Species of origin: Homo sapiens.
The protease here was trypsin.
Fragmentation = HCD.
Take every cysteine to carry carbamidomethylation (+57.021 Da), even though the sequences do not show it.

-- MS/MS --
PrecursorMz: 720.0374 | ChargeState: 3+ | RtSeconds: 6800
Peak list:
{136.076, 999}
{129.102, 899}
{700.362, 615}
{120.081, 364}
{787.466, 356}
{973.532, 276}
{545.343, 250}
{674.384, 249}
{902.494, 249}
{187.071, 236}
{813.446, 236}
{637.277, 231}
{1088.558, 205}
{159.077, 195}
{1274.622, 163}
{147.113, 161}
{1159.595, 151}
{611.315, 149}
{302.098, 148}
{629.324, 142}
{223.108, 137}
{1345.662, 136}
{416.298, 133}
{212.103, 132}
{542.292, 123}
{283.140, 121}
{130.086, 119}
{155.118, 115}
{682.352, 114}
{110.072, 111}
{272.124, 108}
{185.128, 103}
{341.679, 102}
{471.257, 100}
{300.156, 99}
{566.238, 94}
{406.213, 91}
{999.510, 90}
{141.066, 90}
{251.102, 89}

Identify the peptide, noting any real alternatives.
KAEAAASALADADADLEERLK (99%)

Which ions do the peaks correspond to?
147.113 -> y1 | 416.298 -> y3 | 545.343 -> y4 | 674.384 -> y5 | 787.466 -> y6 | 902.494 -> y7 | 973.532 -> y8 | 1088.558 -> y9 | 1159.595 -> y10 | 1274.622 -> y11 | 1345.662 -> y12 | 471.257 -> b5 | 542.292 -> b6 | 629.324 -> b7 | 700.362 -> b8 | 813.446 -> b9 | 999.510 -> b11 | 129.102 -> y1-H2O | 130.086 -> y1-NH3 | 611.315 -> b7-H2O | 682.352 -> b8-H2O | 341.679 -> b8-H2O(2+) | 141.066 -> int AS-H2O | 159.077 -> int AS | 185.128 -> int AL | 187.071 -> int AD | 272.124 -> int AEA | 300.156 -> int LAD | 302.098 -> int DAD

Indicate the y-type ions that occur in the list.
y1, y3, y4, y5, y6, y7, y8, y9, y10, y11 and y12.

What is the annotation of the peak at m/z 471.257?
The annotation at m/z 471.257 is b5, which stands for the first 5 residues (KAEAA), charge 1+.

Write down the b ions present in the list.
b5, b6, b7, b8, b9 and b11.